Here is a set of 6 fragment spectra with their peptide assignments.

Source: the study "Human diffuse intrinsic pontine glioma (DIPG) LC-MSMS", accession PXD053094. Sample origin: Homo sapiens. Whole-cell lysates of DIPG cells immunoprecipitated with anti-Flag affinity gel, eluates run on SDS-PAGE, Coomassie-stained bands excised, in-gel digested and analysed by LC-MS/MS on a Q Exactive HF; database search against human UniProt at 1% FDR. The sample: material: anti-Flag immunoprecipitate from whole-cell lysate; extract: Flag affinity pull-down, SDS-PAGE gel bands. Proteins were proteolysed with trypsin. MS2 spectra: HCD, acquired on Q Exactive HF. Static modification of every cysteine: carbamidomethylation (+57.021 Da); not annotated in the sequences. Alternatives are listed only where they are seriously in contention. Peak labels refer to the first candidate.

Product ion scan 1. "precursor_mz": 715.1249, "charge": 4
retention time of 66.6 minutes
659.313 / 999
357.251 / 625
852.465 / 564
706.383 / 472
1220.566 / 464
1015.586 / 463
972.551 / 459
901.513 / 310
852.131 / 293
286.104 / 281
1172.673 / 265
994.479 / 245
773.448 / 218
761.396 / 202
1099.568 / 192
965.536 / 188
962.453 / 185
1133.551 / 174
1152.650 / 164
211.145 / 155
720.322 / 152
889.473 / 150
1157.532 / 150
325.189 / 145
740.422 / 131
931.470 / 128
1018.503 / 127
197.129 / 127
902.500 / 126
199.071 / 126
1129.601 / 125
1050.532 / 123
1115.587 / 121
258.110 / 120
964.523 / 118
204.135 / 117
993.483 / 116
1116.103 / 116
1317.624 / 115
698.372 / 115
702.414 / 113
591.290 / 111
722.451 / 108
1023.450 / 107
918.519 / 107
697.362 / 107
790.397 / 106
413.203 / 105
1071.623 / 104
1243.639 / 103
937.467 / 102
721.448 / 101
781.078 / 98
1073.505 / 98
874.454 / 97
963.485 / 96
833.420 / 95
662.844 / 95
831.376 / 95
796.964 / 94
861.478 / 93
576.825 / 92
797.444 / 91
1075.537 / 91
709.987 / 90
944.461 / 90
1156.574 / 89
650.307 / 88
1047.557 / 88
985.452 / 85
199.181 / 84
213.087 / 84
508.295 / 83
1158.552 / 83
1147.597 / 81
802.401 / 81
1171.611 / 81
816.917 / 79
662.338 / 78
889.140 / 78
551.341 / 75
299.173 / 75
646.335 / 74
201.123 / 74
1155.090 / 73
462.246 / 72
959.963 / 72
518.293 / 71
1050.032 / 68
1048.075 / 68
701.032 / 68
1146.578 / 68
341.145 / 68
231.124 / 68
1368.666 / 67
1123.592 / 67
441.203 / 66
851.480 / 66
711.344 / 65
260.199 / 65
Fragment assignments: y(2) 260.199, y(3) 357.251, y(8) 918.519, y(9) 1015.586, y(9)++ 508.295, y(10) 1152.650, y(10)++ 576.825, y(13)++ 740.422, y(14)++ 796.964, y(15)++ 861.478, y(18)+++ 698.372, y(19)++ 1115.587, y(22)+++ 852.131, b(9) 1023.450, y(8)-NH3 901.513, y(15)-H2O++ 852.465, b(3)-H2O 286.104, b(19)-H2O++ 1075.537, b(20)-NH3++ 1157.532, internal-PVQ 325.189, internal-SEPV 413.203, internal-PVQH 462.246, internal-PVQHE 591.290
Candidate: SSEPVQHEEIEIAQKHPDIYAVPIK - very high
Monoisotopic mass: 2856.4658 Da
Precursor error: +1.7 ppm
Precursor neutral mass: 2856.470 Da
Stretches of unproven order: S1-E3, P4-Q6, A13-K15, D18-V22, I24-K25

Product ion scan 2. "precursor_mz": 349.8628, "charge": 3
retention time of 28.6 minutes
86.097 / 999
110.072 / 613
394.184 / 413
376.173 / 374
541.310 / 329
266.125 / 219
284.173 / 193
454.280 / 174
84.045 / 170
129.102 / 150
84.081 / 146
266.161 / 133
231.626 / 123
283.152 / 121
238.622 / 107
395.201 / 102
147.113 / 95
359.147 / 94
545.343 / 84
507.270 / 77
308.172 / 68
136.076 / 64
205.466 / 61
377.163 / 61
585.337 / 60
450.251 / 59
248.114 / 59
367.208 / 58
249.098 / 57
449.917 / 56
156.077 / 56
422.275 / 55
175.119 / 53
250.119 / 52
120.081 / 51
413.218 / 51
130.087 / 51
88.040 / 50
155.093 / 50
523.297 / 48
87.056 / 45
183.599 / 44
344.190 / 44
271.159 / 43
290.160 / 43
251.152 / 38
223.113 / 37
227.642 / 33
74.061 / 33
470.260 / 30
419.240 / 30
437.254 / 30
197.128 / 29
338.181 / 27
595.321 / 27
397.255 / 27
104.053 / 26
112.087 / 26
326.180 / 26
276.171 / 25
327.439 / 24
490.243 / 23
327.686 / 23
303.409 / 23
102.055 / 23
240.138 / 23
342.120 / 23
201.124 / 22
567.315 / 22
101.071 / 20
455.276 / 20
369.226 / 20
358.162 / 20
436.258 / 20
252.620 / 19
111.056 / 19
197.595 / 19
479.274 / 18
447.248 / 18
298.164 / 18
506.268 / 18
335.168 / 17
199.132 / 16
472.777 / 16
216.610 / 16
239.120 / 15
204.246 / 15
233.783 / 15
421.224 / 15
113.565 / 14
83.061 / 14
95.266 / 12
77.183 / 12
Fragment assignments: y(1) 147.113, y(1)++ 74.061, y(2) 284.173, y(3) 397.255, y(3)++ 199.132, y(4) 454.280, y(4)++ 227.642, y(5) 541.310, y(5)++ 271.159, b(2) 266.125, b(3) 394.184, b(3)++ 197.595, b(4) 507.270, y(1)-H2O 129.102, y(1)-NH3 130.087, y(2)-H2O 266.161, y(4)-NH3 437.254, y(5)-H2O 523.297, y(8)-NH3++ 447.248, b(2)-H2O 248.114, b(2)-NH3 249.098, b(3)-H2O 376.173, b(4)-NH3 490.243, a(4) 479.274, parent-NH3+++ 344.190, internal-LS 201.124, internal-LH 251.152, internal-GLH 308.172, immonium Q-NH3 84.045, immonium K-NH3 84.081, immonium L/I 86.097, immonium Q 101.071, immonium H 110.072
Candidate: HQQLSGLHK - very high
Monoisotopic mass: 1046.5621 Da
Precursor error: +4.2 ppm
Precursor neutral mass: 1046.567 Da
Stretches of unproven order: H1-Q2

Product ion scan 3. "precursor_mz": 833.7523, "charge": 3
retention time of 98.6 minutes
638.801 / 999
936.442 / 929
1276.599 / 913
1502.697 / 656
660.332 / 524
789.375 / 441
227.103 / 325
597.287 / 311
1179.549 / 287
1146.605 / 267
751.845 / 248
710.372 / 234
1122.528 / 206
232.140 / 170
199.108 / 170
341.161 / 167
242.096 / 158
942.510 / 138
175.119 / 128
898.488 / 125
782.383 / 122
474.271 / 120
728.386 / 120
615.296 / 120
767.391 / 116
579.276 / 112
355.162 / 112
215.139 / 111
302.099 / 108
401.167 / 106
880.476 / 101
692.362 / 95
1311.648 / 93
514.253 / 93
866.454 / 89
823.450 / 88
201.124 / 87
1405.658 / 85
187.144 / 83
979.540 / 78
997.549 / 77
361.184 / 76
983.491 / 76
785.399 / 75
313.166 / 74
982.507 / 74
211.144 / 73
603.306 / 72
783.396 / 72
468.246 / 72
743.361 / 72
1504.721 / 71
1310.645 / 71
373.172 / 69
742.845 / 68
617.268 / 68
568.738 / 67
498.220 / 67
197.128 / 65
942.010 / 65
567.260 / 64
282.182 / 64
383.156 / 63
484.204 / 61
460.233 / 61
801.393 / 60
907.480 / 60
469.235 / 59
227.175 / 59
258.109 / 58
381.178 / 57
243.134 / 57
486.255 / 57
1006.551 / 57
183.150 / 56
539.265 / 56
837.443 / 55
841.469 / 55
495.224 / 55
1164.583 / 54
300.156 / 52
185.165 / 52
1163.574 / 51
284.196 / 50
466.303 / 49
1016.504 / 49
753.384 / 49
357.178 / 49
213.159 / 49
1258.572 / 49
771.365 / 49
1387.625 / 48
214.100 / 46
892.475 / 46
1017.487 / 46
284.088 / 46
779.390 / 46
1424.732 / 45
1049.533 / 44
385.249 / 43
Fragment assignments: y(1) 175.119, y(2) 232.140, y(3) 361.184, y(4) 474.271, y(5) 603.306, y(6) 660.332, y(7) 789.375, y(8) 936.442, y(9) 1122.528, y(10) 1179.549, y(11) 1276.599, y(11)++ 638.801, y(12) 1405.658, y(13) 1502.697, y(13)++ 751.845, y(14)++ 801.393, b(3) 302.099, b(4) 401.167, b(5) 514.253, b(6) 615.296, b(7) 728.386, b(8) 841.469, b(9) 898.488, b(10) 997.549, y(7)-H2O 771.365, y(11)-H2O 1258.572, y(12)-H2O 1387.625, y(13)-H2O++ 742.845, b(3)-H2O 284.088, b(4)-H2O 383.156, b(6)-H2O 597.287, b(7)-H2O 710.372, b(8)-H2O 823.450, b(9)-H2O 880.476, b(10)-H2O 979.540, a(4) 373.172, a(5) 486.255, internal-VI-CO 185.165, internal-IT-CO 187.144, internal-VP 197.128, internal-PE-CO 199.108, internal-VI 213.159, internal-IT 215.139, internal-PE 227.103, internal-II 227.175, internal-EL 243.134, internal-IIG 284.196, internal-GEL 300.156, internal-PGW 341.161, internal-PEPG 381.178, internal-PEPGW 567.260
Candidate: EGDVITIIGVPEPGWFEGELEGR - very high
Monoisotopic mass: 2498.2329 Da
Precursor error: +0.9 ppm
Precursor neutral mass: 2498.235 Da
Stretches of unproven order: E1-D3

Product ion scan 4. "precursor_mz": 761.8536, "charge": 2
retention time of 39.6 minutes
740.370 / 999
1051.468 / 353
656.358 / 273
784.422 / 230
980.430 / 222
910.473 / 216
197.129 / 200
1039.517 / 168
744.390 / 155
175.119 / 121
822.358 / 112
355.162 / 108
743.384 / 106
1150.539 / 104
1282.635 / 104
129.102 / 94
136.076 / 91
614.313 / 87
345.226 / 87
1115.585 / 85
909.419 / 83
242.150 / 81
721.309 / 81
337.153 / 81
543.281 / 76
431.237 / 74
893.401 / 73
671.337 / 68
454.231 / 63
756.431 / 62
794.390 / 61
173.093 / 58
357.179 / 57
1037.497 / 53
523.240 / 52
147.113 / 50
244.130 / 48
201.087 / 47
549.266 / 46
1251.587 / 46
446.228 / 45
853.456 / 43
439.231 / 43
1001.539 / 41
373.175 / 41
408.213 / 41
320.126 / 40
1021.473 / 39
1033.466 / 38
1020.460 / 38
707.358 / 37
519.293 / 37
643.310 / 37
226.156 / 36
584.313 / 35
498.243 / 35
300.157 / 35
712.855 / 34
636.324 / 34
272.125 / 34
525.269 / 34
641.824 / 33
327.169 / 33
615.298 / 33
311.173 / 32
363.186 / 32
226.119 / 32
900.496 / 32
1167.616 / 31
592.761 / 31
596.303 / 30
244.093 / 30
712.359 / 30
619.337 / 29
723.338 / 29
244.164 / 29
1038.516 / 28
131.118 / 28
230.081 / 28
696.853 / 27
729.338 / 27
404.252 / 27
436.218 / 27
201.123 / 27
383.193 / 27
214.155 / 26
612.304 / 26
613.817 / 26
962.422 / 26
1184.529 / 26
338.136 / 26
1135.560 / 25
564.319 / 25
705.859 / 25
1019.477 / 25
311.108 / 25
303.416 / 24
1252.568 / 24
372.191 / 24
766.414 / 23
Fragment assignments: y(1) 175.119, y(5) 549.266, y(7) 721.309, y(8) 822.358, y(9) 893.401, y(10) 980.430, y(11) 1051.468, y(12) 1150.539, y(13) 1251.587, b(2) 201.087, b(3) 272.125, b(4) 373.175, b(6) 543.281, y(10)-H2O 962.422, y(11)-H2O 1033.466, b(4)-H2O 355.162, b(5)-H2O 454.231, b(6)-H2O 525.269, b(7)-H2O 612.304, a(2) 173.093, a(3) 244.130
Candidate: EAATVASATGDSASER - very high
Monoisotopic mass: 1521.6907 Da
Precursor error: +1.3 ppm
Precursor neutral mass: 1521.693 Da
Stretches of unproven order: E1-A2, G10-D11, S12-E15

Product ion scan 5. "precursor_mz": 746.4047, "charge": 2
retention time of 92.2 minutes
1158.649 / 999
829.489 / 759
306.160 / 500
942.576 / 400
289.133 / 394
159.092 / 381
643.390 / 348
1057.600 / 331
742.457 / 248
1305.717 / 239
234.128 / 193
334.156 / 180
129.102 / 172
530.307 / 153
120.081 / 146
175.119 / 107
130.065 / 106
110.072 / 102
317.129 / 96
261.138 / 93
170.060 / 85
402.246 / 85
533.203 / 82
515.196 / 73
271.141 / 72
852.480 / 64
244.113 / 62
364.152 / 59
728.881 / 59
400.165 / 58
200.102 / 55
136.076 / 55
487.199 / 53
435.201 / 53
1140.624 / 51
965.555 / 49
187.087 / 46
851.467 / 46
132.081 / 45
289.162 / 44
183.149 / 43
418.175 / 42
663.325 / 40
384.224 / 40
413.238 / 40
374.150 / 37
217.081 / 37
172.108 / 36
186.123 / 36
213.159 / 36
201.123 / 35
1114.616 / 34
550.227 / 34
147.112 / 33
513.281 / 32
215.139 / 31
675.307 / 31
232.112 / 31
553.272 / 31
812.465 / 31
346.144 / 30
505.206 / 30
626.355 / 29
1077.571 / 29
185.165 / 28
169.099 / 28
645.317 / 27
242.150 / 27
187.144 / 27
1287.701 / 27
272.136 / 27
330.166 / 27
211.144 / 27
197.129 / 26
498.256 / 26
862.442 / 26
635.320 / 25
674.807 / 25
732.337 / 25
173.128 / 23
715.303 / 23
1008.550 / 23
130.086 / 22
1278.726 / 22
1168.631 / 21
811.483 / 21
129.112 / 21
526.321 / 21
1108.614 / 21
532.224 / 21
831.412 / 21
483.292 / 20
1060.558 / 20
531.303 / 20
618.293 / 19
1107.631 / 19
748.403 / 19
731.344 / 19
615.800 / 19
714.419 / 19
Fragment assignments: y(1) 175.119, y(2) 289.162, y(3) 402.246, y(4) 530.307, y(5) 643.390, y(6) 742.457, y(7) 829.489, y(8) 942.576, y(9) 1057.600, y(10) 1158.649, y(11) 1305.717, b(2) 334.156, b(3) 435.201, b(4) 550.227, y(2)-NH3 272.136, y(4)-NH3 513.281, y(7)-H2O 811.483, y(7)-NH3 812.465, y(11)-H2O 1287.701, b(4)-H2O 532.224, b(6)-H2O 732.337, b(7)-H2O 831.412, a(2) 306.160, internal-LS-CO 173.128, internal-VL-CO 185.165, internal-LS 201.123, internal-VL 213.159, internal-TD 217.081, internal-LQ 242.150, internal-TDL 330.166, internal-FTD 364.152, immonium F 120.081, immonium R 129.112, immonium W 159.092
Candidate: WFTDLSVLQLNR - very high
Monoisotopic mass: 1490.7882 Da
Precursor error: +4.5 ppm
Precursor neutral mass: 1490.795 Da
Stretches of unproven order: none

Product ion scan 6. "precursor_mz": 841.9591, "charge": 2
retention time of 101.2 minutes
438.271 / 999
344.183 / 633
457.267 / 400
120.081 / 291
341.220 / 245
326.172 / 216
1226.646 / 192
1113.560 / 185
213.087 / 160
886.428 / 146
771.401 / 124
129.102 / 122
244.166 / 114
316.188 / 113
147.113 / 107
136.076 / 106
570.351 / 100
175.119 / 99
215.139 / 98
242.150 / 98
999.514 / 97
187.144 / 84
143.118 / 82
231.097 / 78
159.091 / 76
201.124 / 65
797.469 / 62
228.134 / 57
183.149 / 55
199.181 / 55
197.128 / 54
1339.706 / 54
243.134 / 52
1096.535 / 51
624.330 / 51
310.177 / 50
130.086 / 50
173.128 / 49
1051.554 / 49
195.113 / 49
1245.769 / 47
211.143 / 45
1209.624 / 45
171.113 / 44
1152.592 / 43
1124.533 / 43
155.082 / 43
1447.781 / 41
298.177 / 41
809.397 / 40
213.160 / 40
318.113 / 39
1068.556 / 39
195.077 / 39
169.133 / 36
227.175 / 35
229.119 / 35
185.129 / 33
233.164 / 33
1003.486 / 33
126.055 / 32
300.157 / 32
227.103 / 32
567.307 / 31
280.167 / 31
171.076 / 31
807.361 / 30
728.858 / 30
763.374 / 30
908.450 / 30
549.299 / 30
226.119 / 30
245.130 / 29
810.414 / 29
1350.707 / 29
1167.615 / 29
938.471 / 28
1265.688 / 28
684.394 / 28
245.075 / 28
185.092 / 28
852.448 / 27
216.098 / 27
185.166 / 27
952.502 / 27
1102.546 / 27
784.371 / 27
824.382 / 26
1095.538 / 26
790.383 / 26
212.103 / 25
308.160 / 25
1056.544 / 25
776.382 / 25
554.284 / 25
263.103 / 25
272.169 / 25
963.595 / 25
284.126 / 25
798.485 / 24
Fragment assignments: y(1) 147.113, y(2) 244.166, y(3) 341.220, y(4) 438.271, y(5) 567.307, y(6) 624.330, y(7) 771.401, y(8) 886.428, y(9) 999.514, y(10) 1113.560, y(11) 1226.646, y(12) 1339.706, b(2) 231.097, b(3) 344.183, b(4) 457.267, b(5) 570.351, b(6) 684.394, b(7) 797.469, y(1)-H2O 129.102, y(1)-NH3 130.086, y(5)-H2O 549.299, y(10)-H2O 1095.538, y(10)-NH3 1096.535, y(11)-NH3 1209.624, b(2)-H2O 213.087, b(3)-H2O 326.172, a(3) 316.188, internal-TL-CO 187.144, internal-PP 195.113, internal-TL-H2O 197.128, internal-LL-CO 199.181, internal-LD-CO 201.124, internal-TL 215.139, internal-EP 227.103, internal-LL 227.175, internal-LN 228.134, internal-LD 229.119, internal-DF 263.103, internal-GEP 284.126, immonium F 120.081
Candidate: (ac)-STLLLNLDFGEPPPK - very high
Monoisotopic mass: 1681.8927 Da
Precursor error: +6.5 ppm
Precursor neutral mass: 1681.904 Da
Stretches of unproven order: S1-T2